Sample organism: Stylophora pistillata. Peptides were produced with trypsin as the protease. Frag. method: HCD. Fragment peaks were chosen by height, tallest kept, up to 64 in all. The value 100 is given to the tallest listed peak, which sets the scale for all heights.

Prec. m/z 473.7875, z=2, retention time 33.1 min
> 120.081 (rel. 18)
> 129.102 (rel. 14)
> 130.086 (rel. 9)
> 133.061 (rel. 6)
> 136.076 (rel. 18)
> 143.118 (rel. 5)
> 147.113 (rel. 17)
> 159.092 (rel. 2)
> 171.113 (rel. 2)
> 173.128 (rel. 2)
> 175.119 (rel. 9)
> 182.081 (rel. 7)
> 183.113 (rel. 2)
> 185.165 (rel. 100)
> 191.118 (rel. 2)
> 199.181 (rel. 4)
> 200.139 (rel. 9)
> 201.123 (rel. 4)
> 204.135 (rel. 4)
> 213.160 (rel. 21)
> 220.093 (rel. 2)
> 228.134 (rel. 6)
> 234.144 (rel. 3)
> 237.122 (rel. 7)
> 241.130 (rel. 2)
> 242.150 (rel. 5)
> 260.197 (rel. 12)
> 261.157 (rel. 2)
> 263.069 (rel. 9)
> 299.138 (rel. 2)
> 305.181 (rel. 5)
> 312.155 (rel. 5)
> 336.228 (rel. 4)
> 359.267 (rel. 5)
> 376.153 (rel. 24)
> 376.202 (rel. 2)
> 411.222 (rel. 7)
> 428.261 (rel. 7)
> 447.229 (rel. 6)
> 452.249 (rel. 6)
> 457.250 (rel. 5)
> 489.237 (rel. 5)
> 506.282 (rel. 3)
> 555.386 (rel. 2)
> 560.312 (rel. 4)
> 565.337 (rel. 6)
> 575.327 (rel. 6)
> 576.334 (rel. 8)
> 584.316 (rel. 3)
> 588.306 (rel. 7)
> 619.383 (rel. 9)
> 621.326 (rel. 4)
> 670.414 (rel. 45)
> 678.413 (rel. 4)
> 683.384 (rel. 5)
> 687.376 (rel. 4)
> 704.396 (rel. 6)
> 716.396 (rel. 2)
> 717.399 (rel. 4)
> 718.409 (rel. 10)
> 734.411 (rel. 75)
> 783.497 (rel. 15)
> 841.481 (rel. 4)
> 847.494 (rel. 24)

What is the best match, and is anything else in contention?
VIDM(+15.99)LVIK [confident, 99%]

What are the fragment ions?
185.165 = a2+; 734.411 = y6+; 670.414 = y6-CH4SO+; 376.153 = internal IDM(+15.99); 847.494 = y7+; 213.160 = b2+; 147.113 = y1+; 783.497 = y7-CH4SO+; 129.102 = y1-H2O+; 260.197 = y2+; 263.069 = internal DM(+15.99); 130.086 = y1-NH3+; 619.383 = y5+; 588.306 = b5+; 411.222 = b4-CH4SO+; 489.237 = internal IDM(+15.99)L; 359.267 = y3+; 687.376 = b6+; 560.312 = a5+; 555.386 = y5-CH4SO+; 716.396 = y6-H2O+

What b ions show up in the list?
b2, b5 and b6.